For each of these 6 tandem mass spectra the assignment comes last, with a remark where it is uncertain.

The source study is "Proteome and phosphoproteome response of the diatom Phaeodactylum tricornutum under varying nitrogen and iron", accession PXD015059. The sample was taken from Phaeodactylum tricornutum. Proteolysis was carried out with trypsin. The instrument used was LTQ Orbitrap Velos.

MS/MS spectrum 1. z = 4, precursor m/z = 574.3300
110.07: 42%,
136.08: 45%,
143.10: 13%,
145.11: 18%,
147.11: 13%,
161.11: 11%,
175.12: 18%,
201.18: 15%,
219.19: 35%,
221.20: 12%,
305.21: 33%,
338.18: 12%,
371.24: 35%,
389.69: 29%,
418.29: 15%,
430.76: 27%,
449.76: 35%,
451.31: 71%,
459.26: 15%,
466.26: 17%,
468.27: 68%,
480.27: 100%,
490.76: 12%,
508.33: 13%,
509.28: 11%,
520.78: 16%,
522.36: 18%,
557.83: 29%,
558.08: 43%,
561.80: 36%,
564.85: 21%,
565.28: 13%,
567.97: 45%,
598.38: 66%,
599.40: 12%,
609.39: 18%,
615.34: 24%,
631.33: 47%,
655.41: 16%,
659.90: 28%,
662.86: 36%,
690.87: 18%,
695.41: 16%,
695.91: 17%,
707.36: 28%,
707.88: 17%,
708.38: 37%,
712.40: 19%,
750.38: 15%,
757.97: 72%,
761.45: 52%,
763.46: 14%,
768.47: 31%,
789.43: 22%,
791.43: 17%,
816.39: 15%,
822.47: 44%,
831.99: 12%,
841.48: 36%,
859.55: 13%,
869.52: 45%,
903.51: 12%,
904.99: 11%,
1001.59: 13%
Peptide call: [iTRAQ8plex]-YYM[Oxidation]GGK[iTRAQ8plex]VTGLNLPVR as its M+2 isotope (prob. 99%)
Precursor neutral mass: 2293.291 Da (M+2 peak)
Interpreted peaks:
110.07: 42% unknown,
136.08: 45% Y immonium,
143.10: 13% unknown,
145.11: 18% unknown,
147.11: 13% unknown,
161.11: 11% unknown,
175.12: 18% y(1),
201.18: 15% unknown,
219.19: 35% unknown,
221.20: 12% unknown,
305.21: 33% whole tag,
338.18: 12% unknown,
371.24: 35% y(3),
389.69: 29% unknown,
418.29: 15% unknown,
430.76: 27% unknown,
449.76: 35% unknown,
451.31: 71% unknown,
459.26: 15% unknown,
466.26: 17% unknown,
468.27: 68% b(1),
480.27: 100% unknown,
490.76: 12% unknown,
508.33: 13% unknown,
509.28: 11% unknown,
520.78: 16% unknown,
522.36: 18% unknown,
557.83: 29% parent-CH4SO⁴⁺,
558.08: 43% parent-CH4SO⁴⁺ isotope,
561.80: 36% unknown,
564.85: 21% unknown,
565.28: 13% unknown,
567.97: 45% unknown,
598.38: 66% unknown,
599.40: 12% unknown,
609.39: 18% unknown,
615.34: 24% unknown,
631.33: 47% b(2),
655.41: 16% unknown,
659.90: 28% unknown,
662.86: 36% b(6)²⁺,
690.87: 18% unknown,
695.41: 16% unknown,
695.91: 17% unknown,
707.36: 28% unknown,
707.88: 17% unknown,
708.38: 37% unknown,
712.40: 19% b(7)²⁺,
750.38: 15% a(3),
757.97: 72% y(12)²⁺,
761.45: 52% unknown,
763.46: 14% unknown,
768.47: 31% y(7),
789.43: 22% unknown,
791.43: 17% b(9)²⁺,
816.39: 15% unknown,
822.47: 44% unknown,
831.99: 12% unknown,
841.48: 36% unknown,
859.55: 13% unknown,
869.52: 45% y(8),
903.51: 12% unknown,
904.99: 11% b(11)²⁺,
1001.59: 13% unknown

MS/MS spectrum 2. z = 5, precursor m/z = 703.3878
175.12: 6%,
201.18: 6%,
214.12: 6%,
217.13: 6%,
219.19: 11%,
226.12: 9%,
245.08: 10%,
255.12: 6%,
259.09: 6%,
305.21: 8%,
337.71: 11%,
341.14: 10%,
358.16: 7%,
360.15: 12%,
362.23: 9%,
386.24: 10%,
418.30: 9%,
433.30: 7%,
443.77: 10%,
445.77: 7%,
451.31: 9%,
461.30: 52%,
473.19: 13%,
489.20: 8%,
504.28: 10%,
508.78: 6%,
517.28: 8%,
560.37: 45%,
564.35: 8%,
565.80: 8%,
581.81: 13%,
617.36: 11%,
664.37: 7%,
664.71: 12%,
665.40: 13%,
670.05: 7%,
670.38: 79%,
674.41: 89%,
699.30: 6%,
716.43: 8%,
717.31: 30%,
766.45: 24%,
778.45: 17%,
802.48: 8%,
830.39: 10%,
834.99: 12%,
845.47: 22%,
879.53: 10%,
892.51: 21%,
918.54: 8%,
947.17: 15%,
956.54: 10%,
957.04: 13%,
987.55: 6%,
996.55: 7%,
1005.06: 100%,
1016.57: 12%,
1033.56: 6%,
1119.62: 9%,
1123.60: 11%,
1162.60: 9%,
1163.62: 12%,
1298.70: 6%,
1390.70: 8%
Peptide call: [iTRAQ8plex]-GVVNPFDELDIPQDLK[iTRAQ8plex]DELTTYILR as its M+1 isotope (prob. 99%)
Precursor neutral mass: 3511.903 Da (M+1 peak)
Interpreted peaks:
175.12: 6% y(1),
201.18: 6% unknown,
214.12: 6% int(VN),
217.13: 6% unknown,
219.19: 11% unknown,
226.12: 9% int(PQ),
245.08: 10% int(DE),
255.12: 6% unknown,
259.09: 6% unknown,
305.21: 8% unknown,
337.71: 11% unknown,
341.14: 10% int(PQD),
358.16: 7% int(DEL),
360.15: 12% int(PFD),
362.23: 9% b(1),
386.24: 10% unknown,
418.30: 9% unknown,
433.30: 7% a(2),
443.77: 10% unknown,
445.77: 7% unknown,
451.31: 9% unknown,
461.30: 52% b(2),
473.19: 13% int(DELD),
489.20: 8% int(PFDE),
504.28: 10% unknown,
508.78: 6% unknown,
517.28: 8% unknown,
560.37: 45% b(3),
564.35: 8% y(4),
565.80: 8% unknown,
581.81: 13% unknown,
617.36: 11% unknown,
664.37: 7% unknown,
664.71: 12% unknown,
665.40: 13% y(5),
670.05: 7% unknown,
670.38: 79% y(14)³⁺,
674.41: 89% b(4),
699.30: 6% unknown,
716.43: 8% unknown,
717.31: 30% int(PFDELD),
766.45: 24% y(6),
778.45: 17% y(10)²⁺,
802.48: 8% unknown,
830.39: 10% unknown,
834.99: 12% y(11)²⁺,
845.47: 22% unknown,
879.53: 10% y(7),
892.51: 21% y(12)²⁺,
918.54: 8% b(6),
947.17: 15% unknown,
956.54: 10% y(13)²⁺,
957.04: 13% y(13)²⁺ isotope,
987.55: 6% unknown,
996.55: 7% y(14)-NH3²⁺,
1005.06: 100% y(14)²⁺,
1016.57: 12% unknown,
1033.56: 6% b(7),
1119.62: 9% unknown,
1123.60: 11% y(9),
1162.60: 9% b(8),
1163.62: 12% unknown,
1298.70: 6% unknown,
1390.70: 8% b(10)

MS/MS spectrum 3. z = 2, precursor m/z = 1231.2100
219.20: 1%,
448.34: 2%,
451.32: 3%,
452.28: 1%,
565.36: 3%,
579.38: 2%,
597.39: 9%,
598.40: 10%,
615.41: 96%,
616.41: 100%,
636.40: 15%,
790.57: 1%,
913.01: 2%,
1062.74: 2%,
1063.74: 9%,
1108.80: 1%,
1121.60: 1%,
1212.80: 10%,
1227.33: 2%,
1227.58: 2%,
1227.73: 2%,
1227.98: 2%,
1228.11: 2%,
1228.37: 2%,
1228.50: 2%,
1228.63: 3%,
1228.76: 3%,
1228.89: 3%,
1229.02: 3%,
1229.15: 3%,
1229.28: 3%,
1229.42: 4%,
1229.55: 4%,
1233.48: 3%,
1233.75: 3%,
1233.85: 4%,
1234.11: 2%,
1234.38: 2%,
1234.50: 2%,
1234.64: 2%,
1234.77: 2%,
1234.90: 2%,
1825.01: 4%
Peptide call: [iTRAQ8plex]-FLAPPQGTYEFDLLIK[iTRAQ8plex] as its M+1 isotope (prob. 65%)
Precursor neutral mass: 2460.405 Da (M+1 peak)
Interpreted peaks:
219.20: 1% unknown,
448.34: 2% unknown,
451.32: 3% y(1),
452.28: 1% b(1),
565.36: 3% b(2),
579.38: 2% unknown,
597.39: 9% unknown,
598.40: 10% unknown,
615.41: 96% unknown,
616.41: 100% unknown,
636.40: 15% b(3),
790.57: 1% y(4),
913.01: 2% y(13)²⁺,
1062.74: 2% unknown,
1063.74: 9% unknown,
1108.80: 1% unknown,
1121.60: 1% unknown,
1212.80: 10% unknown,
1227.33: 2% unknown,
1227.58: 2% unknown,
1227.73: 2% unknown,
1227.98: 2% unknown,
1228.11: 2% unknown,
1228.37: 2% unknown,
1228.50: 2% unknown,
1228.63: 3% unknown,
1228.76: 3% unknown,
1228.89: 3% unknown,
1229.02: 3% unknown,
1229.15: 3% unknown,
1229.28: 3% unknown,
1229.42: 4% unknown,
1229.55: 4% unknown,
1233.48: 3% unknown,
1233.75: 3% unknown,
1233.85: 4% unknown,
1234.11: 2% unknown,
1234.38: 2% unknown,
1234.50: 2% unknown,
1234.64: 2% unknown,
1234.77: 2% unknown,
1234.90: 2% unknown,
1825.01: 4% y(13)

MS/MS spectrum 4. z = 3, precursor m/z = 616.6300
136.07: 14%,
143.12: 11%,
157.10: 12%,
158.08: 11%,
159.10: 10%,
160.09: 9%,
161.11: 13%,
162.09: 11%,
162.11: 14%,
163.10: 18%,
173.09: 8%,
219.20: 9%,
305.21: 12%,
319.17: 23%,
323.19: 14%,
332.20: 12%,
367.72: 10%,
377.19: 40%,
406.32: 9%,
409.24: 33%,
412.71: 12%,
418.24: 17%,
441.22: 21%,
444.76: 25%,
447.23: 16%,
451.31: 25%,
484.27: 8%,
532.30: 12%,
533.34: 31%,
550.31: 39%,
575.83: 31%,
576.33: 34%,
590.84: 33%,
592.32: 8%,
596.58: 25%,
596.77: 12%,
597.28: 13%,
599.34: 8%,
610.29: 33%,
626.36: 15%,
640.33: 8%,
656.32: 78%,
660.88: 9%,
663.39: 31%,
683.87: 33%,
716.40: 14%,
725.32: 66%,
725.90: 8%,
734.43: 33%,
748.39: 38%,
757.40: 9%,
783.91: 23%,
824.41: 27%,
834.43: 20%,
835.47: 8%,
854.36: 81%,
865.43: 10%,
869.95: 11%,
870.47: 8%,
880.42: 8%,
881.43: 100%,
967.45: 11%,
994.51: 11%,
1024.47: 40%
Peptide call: unknown
Precursor neutral mass: 1846.868 Da

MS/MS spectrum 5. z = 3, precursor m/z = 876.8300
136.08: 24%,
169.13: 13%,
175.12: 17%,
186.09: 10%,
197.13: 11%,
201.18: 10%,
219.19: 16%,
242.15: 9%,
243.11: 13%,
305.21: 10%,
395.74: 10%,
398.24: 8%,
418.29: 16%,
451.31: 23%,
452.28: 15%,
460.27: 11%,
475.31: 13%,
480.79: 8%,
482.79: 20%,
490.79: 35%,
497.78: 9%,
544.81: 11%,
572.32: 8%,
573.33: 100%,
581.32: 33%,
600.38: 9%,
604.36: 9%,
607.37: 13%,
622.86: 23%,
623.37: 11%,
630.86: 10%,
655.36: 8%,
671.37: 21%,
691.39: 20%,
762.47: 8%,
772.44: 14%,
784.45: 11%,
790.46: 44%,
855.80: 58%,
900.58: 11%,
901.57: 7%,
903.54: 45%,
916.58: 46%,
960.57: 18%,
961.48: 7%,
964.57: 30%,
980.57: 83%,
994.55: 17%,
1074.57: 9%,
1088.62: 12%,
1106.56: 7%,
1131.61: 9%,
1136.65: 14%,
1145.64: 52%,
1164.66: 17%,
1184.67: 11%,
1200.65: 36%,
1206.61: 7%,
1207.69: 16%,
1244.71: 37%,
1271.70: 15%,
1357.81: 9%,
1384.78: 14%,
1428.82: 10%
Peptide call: [iTRAQ8plex]-GIESVLGQGVIAGYPVLGM[Dioxidation]K[iTRAQ8plex] (prob. 90%)
Precursor mass error: -5.2 ppm
Precursor neutral mass: 2627.468 Da
Interpreted peaks:
136.08: 24% Y immonium,
169.13: 13% int(PV-CO),
175.12: 17% unknown,
186.09: 10% int(GQ),
197.13: 11% int(PV),
201.18: 10% unknown,
219.19: 16% unknown,
242.15: 9% int(IAG),
243.11: 13% int(GQG),
305.21: 10% whole tag,
395.74: 10% unknown,
398.24: 8% int(VLGQ),
418.29: 16% unknown,
451.31: 23% y(1),
452.28: 15% unknown,
460.27: 11% unknown,
475.31: 13% b(2),
480.79: 8% unknown,
482.79: 20% unknown,
490.79: 35% y(6)²⁺,
497.78: 9% unknown,
544.81: 11% unknown,
572.32: 8% y(7)²⁺,
573.33: 100% unknown,
581.32: 33% unknown,
600.38: 9% unknown,
604.36: 9% b(3),
607.37: 13% unknown,
622.86: 23% unknown,
623.37: 11% unknown,
630.86: 10% unknown,
655.36: 8% unknown,
671.37: 21% y(3),
691.39: 20% b(4),
762.47: 8% a(5),
772.44: 14% b(5)-H2O,
784.45: 11% y(4),
790.46: 44% b(5),
855.80: 58% unknown,
900.58: 11% unknown,
901.57: 7% unknown,
903.54: 45% b(6),
916.58: 46% unknown,
960.57: 18% b(7),
961.48: 7% unknown,
964.57: 30% unknown,
980.57: 83% y(6),
994.55: 17% unknown,
1074.57: 9% unknown,
1088.62: 12% b(8),
1106.56: 7% unknown,
1131.61: 9% unknown,
1136.65: 14% unknown,
1145.64: 52% b(9),
1164.66: 17% unknown,
1184.67: 11% unknown,
1200.65: 36% y(8),
1206.61: 7% unknown,
1207.69: 16% unknown,
1244.71: 37% b(10),
1271.70: 15% y(9),
1357.81: 9% b(11),
1384.78: 14% y(10),
1428.82: 10% b(12)

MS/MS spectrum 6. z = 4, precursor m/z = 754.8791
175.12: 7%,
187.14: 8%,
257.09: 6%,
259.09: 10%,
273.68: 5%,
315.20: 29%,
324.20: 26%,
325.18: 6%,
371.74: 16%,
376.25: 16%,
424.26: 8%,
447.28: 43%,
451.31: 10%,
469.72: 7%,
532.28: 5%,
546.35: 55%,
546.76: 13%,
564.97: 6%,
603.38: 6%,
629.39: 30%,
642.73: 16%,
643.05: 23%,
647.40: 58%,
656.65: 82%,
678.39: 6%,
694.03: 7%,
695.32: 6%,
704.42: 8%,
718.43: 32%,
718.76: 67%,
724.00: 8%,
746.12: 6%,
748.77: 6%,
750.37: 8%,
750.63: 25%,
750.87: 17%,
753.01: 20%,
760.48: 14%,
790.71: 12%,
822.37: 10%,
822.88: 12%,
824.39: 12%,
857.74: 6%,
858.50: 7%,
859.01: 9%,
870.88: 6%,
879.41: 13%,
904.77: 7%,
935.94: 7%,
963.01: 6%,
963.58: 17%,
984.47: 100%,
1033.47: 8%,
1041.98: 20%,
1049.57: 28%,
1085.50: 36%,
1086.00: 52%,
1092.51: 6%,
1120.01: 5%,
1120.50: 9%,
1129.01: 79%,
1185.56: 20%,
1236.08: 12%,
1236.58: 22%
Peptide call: no peptide assigned
Precursor neutral mass: 3015.487 Da